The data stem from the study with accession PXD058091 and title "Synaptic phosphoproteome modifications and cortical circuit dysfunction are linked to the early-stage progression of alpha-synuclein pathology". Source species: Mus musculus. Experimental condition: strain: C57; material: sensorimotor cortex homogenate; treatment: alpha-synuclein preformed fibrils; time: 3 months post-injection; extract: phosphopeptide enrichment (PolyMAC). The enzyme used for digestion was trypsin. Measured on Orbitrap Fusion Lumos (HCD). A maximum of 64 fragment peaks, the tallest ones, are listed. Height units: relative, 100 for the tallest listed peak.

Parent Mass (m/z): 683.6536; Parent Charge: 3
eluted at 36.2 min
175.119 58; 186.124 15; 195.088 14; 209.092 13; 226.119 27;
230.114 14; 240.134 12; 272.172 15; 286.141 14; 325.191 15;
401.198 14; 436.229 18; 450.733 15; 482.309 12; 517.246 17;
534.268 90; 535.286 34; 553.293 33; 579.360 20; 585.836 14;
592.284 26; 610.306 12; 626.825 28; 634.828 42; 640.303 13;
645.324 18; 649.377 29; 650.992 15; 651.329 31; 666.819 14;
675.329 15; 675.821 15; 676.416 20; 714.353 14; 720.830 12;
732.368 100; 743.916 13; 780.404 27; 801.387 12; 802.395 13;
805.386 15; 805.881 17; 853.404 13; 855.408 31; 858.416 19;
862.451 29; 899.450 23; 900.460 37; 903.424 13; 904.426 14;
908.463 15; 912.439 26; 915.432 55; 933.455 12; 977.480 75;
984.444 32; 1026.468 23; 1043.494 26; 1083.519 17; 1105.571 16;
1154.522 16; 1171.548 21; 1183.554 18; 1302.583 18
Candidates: {"KNVLGHMQQGGS[Phospho]PTPFDR": "98%"}
PTMs: phosphorylation on S12
Formula: C84H134N27O29PS
Monoisotopic mass: 2047.9299 Da
Mass error: +4.4 ppm
Explained intensity: 44%
Backbone bonds with an ion: 6 of 17
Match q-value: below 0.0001
Protein match: ATP-dependent 6-phosphofructokinase, muscle type (Pfkm, P47857)
Protein positions: 656-673
Organism: Mus musculus
Precursor neutral mass: 2047.939 Da
Assignments: y6 = 732.368; y4 = 534.268; y1 = 175.119; y9-H3PO4 = 915.432; precursor-H3PO4+++ isotope = 651.329; b6 = 649.377; b2-NH3 = 226.119; b7 = 780.404; y10-H3PO4 = 1043.494; y11-H3PO4 = 1171.548; y8-H3PO4 = 858.416; y12-H3PO4 = 1302.583; y15-H3PO4++ isotope = 805.881; y4-NH3 = 517.246; b6++ = 325.191; b8 = 908.463; precursor-H3PO4+++ = 650.992; y15-H3PO4++ = 805.386; y7-H3PO4++ = 401.198; y6-H2O = 714.353; y7-H3PO4 isotope = 802.395; y7-H3PO4 = 801.387; b12-H3PO4++ = 610.306
Likely co-fragmented peptide: DFKDNNVVFNR, charge 2, m/z 684.34; its peaks: y3 = 436.229; y7 = 862.451; y8 = 977.480; y9 = 1105.571